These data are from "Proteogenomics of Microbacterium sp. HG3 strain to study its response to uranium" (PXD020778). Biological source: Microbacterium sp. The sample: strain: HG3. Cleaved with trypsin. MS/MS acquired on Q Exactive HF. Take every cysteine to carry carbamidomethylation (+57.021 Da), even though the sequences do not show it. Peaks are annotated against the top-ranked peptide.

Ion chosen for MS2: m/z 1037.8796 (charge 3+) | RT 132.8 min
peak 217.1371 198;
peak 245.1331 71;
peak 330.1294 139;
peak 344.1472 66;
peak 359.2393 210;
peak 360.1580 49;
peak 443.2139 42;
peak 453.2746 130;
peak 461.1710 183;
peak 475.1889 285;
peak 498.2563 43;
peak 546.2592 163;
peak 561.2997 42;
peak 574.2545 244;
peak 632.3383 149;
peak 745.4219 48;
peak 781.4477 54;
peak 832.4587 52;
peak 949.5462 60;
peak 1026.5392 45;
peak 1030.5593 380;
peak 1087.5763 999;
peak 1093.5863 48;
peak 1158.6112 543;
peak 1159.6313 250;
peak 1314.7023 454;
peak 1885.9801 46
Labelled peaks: a2 (217.1371), b2 (245.1331), int(DDV) (330.1294), int(IDD) (344.1472), y3 (359.2393), b3 (360.1580), int(IDDV) (443.2139), int(PILE) (453.2746), b4 (475.1889), a5 (546.2592), y5 (561.2997), b5 (574.2545), y6 (632.3383), y7 (745.4219), y8 (832.4587), y10 (1030.5593), y11 (1087.5763), y12 (1158.6112), y14 (1314.7023), y20 (1885.9801)
First choice: MIDDVPILESLQSVGSIGVAGPTSLASDALR
Confidence: 0.90
Close rivals: none
Elemental formula: C134H227N35O47S | Calculated mass: 3110.6169 Da | Precursor mass error: +0.0 ppm | Bond coverage: 14 of 30 | Order not shown by the fragments: M1-I2, P6-L11, Q12-I17, G18-V19, P22-T23, S27-D28, A29-R31